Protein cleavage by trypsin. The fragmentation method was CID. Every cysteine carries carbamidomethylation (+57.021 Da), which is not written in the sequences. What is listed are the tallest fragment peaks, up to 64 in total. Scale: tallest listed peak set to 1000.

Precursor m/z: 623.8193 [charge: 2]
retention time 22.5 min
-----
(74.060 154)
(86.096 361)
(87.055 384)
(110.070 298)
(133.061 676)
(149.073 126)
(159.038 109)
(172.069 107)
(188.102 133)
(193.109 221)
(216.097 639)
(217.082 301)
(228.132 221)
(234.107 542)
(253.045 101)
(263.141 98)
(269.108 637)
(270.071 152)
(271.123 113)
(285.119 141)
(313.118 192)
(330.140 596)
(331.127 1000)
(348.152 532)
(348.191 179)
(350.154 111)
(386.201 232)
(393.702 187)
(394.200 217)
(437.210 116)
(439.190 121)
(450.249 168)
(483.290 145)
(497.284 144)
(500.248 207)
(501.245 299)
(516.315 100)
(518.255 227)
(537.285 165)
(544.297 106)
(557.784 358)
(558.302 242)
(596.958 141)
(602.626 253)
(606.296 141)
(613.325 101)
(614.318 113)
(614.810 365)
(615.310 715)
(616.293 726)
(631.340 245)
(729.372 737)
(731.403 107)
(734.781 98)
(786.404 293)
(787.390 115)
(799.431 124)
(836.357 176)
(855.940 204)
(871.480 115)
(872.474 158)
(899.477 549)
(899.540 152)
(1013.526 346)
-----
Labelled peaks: 74.060 = Imm-T; 86.096 = Imm-L/I; 87.055 = Imm-N; 110.070 = Imm-H; 133.061 = y1; 216.097 = y2-H2O; 217.082 = y2-NH3; 228.132 = int IN; 234.107 = y2; 269.108 = b2; 330.140 = y3-H2O; 331.127 = y3-NH3; 348.152 = y3; 348.191 = int TFV; 386.201 = int GINT; 393.702 = b7^2; 450.249 = b8^2; 500.248 = y5-H2O; 518.255 = y5; 557.784 = b10^2; 613.325 = y6-H2O; 614.318 = y6-NH3; 614.810 = prec-H2O^2; 615.310 = prec-NH3^2; 616.293 = b5; 631.340 = y6; 729.372 = b6; 786.404 = b7; 899.477 = b8; 1013.526 = b9
Peptide matches: {"HMTFVIGINTN": "99%"}
Modifications: none; Formula: C55H87N15O16S; Precursor mass error: +5.2 ppm; Explained intensity: 71%; Backbone bonds with an ion: 7 of 10; Observed mass: 1245.624 Da; Specificity: one end was not made by the enzyme; Order taken from the database: H1-M2, T3-V5